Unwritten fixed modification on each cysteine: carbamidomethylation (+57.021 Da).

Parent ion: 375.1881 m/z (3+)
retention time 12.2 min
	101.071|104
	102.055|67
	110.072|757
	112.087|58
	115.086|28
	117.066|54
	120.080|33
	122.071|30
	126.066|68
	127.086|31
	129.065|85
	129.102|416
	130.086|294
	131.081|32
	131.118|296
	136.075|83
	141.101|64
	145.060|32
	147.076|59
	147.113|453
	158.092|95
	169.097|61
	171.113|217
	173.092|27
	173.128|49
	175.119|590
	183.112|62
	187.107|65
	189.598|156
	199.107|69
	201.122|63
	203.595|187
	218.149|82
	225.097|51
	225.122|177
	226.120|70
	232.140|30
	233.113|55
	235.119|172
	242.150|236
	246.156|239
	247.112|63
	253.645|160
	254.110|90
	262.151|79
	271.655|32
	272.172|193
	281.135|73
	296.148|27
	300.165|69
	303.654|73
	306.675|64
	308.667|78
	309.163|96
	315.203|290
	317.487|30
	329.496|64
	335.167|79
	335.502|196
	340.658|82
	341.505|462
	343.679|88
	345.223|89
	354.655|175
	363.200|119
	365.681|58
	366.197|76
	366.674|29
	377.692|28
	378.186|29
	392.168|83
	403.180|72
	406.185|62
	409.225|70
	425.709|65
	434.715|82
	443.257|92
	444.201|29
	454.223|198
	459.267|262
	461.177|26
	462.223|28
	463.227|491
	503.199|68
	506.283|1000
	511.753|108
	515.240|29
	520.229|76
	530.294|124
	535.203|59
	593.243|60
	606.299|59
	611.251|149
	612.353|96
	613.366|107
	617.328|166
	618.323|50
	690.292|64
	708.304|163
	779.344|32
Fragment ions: {"y_1 +K": 147.113, "y_2 +A": 218.149, "y_3 +P": 315.203, "y_5 +GA": 443.257, "y_6 +S": 530.294, "y_7 +S": 617.328, "y_7 2+": 309.163, "y_8 2+ +H": 377.692, "y_10 2+ +GG": 434.715, "y_11 2+ +G": 463.227, "y_12 2+ +P": 511.753, "y_12 3+": 341.505, "b_2 +TP": 199.107, "y_1-H2O": 129.102, "y_1-NH3": 130.086, "y_2-NH3": 201.122, "y_7-H2O 2+": 300.165, "y_10-H2O 2+": 425.709, "y_11-H2O 2+": 454.223, "a_2": 171.113, "internal-GAP": 226.120, "internal-PGGGH": 406.185, "imm(H)": 110.072}
Proposed sequence: TPGGGHSSGAPAK
How sure: very high
Modified residues: none
Formula: C46H74N16O17
Calculated monoisotopic mass: 1122.5418 Da
Intensity explained: 37%
Cleavages seen: 10 of 12
Protein match: Trinucleotide repeat-containing gene 18 protein (TNRC18, O15417)
Protein positions: 185-197
Species: Homo sapiens
Precursor neutral mass: 1122.542 Da
Order not shown by the fragments: G9-A10

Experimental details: Taxonomy: Homo sapiens. Sample conditions: material: colorectal tissue, microdissected cells (FFPE); clinical group: adenoma. Cleaved with trypsin. Fragmentation: HCD.